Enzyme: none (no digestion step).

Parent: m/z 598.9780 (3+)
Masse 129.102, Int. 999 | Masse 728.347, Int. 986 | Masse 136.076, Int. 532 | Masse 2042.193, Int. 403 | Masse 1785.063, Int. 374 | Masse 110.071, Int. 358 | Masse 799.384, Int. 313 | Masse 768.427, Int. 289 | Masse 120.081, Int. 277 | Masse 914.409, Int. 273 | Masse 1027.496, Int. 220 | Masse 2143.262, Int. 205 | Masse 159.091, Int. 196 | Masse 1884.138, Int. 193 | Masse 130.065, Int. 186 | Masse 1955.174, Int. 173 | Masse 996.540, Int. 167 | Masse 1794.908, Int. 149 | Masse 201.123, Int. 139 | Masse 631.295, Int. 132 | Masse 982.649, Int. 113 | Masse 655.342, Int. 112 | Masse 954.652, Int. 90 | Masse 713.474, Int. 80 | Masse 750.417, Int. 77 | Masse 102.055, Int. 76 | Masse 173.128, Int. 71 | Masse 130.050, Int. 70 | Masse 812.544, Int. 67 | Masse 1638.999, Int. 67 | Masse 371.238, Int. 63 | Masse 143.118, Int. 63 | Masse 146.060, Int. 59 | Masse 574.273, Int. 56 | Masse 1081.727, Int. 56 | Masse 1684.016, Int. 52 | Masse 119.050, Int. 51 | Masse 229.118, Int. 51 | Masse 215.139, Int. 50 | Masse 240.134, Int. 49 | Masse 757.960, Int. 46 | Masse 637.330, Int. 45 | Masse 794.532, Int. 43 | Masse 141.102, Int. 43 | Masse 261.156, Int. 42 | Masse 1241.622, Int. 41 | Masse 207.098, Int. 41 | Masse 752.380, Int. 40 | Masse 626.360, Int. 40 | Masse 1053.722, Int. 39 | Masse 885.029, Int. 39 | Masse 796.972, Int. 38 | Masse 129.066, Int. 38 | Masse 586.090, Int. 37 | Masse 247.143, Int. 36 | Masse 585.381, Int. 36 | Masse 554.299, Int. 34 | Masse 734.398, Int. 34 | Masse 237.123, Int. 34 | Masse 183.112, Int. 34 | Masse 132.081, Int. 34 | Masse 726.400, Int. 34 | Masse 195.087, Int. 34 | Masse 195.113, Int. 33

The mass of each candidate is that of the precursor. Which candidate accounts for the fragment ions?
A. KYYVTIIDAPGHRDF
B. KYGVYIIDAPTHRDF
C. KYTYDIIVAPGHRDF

A, KYYVTIIDAPGHRDF. b and y ions that find a matching peak: 12 for A, 2 for B and 6 for C.

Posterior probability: 99%
Fragment annotation:
574.273 → y4
631.295 → y5
728.347 → y6
799.384 → y7
914.409 → y8
1027.496 → y9
1241.622 → y11
752.380 → y13++
554.299 → b4
655.342 → b5
768.427 → b6
996.540 → b8
637.330 → b5-H2O
750.417 → b6-H2O
1794.908 → precursor
173.128 → internal VT-CO
183.112 → internal VT-H2O
195.087 → internal GH
201.123 → internal VT
215.139 → internal TI
229.118 → internal ID
110.071 → immonium H
120.081 → immonium F
136.076 → immonium Y